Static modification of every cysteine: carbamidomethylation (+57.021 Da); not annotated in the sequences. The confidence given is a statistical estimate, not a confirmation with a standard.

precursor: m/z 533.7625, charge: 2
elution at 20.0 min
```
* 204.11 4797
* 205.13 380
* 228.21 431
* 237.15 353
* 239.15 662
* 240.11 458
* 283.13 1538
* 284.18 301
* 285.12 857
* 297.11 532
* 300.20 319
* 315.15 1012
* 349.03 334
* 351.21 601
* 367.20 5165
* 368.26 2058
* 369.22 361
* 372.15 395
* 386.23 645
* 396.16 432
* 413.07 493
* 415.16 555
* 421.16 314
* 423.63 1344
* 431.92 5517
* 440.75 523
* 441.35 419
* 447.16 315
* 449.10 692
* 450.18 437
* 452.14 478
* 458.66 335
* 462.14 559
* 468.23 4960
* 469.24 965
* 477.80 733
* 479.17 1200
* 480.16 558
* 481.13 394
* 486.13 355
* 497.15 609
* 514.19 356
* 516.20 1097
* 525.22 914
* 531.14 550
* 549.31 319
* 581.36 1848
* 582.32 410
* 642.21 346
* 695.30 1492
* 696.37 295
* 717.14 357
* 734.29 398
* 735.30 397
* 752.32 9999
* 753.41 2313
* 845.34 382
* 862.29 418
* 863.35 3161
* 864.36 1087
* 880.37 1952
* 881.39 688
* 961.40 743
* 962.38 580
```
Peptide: DAQGNLTYGK
Conf.: 0.99
Mods: none | Molecular formula: C45H71N13O17 | Theoretical neutral mass: 1065.5091 Da | Explained intensity: 65% | Cleavages seen: 7 of 9 | Protein: Rap phosphatase (rapP, R9RWQ9) | Precursor neutral mass: 1065.510 Da | Stretches of unproven order: D1-A2, G9-K10
Interpreted peaks: y_7 = 752.32, y_8-H2O++ = 431.92, y_3 = 367.20, y_4 = 468.23, y_2 = 204.11, b_8 = 863.35, y_7 M+1 = 753.41, y_8 = 880.37, y_5 = 581.36, y_6 = 695.30, b_8 M+1 = 864.36, b_3 = 315.15, y_4 M+1 = 469.24, y_8 M+1 = 881.39, b_3-H2O = 297.11, y_8++ = 440.75, y_7-H2O = 734.29, b_4 = 372.15, b_8-H2O = 845.34, b_5 = 486.13, y_6 M+1 = 696.37

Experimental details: The sample comes from Bacillus subtilis subsp. subtilis NCIB 3610 = ATCC 6051 = DSM 10. The digesting enzyme was trypsin. Fragmentation was carried out by HCD. Fragment masses are of low resolution, good to about 0.5 m/z.